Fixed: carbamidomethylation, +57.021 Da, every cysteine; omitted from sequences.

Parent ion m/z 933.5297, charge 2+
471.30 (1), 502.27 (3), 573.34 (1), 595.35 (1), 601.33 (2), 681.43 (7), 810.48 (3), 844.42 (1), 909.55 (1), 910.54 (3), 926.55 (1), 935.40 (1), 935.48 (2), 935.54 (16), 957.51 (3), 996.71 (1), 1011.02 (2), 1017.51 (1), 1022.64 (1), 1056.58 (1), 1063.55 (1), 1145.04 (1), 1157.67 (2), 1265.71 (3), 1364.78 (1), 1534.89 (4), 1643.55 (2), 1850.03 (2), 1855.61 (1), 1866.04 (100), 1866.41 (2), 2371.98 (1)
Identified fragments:
ion	m/z
y5	471.30
y7 +PL	681.43
y8 +E	810.48
y9 +V	909.55
y10 +L	1022.64
y12 +DQ	1265.71
y13 +V	1364.78
y15 +GL	1534.89
b4	502.27
b5 +V	601.33
b7 +DQ	844.42
b8 +L	957.51
b9 +V	1056.58
a5	573.34
precursor	1866.04
Matches: {"K[+72.0211]MGLVDQLVEPLGPGIK": "90%"}
Chemical formula: C84H144N20O25S
Monoisotopic mass: 1865.0332 Da
Precursor mass error: +6.2 ppm
Explained intensity: 77%
Bond coverage: 8 of 16
Neutral mass: 1865.045 Da

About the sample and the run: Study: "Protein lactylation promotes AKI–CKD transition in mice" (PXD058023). Sample source (organism): Mus musculus. Experimental condition: material: kidney. Digestion of the proteins employed trypsin. Instrument for these spectra: timsTOF Pro. These are deconvoluted peaks, so an ion of higher charge, the precursor included, can appear at its 1+ m/z.